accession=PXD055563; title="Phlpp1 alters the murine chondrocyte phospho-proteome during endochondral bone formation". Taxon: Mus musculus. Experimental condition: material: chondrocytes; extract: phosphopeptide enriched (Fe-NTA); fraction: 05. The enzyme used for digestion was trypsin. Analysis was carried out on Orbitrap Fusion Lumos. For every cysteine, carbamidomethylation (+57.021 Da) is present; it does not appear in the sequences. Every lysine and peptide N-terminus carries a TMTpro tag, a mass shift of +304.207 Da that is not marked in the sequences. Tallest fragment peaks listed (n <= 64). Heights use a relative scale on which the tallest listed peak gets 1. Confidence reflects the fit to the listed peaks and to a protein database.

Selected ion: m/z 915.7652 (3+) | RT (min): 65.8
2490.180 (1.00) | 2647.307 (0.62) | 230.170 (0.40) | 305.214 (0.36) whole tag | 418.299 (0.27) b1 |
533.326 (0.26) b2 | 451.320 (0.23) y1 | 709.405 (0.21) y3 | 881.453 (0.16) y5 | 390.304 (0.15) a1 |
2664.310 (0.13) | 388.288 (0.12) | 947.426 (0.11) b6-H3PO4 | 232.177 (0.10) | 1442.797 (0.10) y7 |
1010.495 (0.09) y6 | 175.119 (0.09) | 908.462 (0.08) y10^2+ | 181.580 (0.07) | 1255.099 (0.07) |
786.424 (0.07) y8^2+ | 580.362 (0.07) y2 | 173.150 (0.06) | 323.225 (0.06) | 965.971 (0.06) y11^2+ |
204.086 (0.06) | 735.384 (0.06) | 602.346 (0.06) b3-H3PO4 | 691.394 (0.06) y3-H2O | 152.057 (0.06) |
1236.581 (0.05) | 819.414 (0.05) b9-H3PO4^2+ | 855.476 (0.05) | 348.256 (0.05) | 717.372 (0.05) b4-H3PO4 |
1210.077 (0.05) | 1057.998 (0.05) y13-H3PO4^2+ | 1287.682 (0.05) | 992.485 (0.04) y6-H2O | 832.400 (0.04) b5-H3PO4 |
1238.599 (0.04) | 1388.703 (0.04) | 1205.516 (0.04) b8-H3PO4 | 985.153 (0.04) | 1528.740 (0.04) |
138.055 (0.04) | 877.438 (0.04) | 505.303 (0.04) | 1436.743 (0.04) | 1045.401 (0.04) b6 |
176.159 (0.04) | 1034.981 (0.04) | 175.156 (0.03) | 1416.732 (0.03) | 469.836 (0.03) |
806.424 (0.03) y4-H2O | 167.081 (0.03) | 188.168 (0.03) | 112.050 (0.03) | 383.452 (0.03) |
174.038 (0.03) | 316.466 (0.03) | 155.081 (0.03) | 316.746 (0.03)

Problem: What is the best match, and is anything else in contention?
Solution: IDS(ph)DDDEEKEGDEEK
Match confidence: 99%

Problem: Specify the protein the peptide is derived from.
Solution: Protein IWS1 homolog (Iws1, Q8C1D8), residues 319 to 333.

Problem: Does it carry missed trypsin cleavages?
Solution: Cleavage was missed after K9, for a total of 1.

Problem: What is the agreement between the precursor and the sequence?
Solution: theoretical_mz=915.7651; error=+0.1 ppm.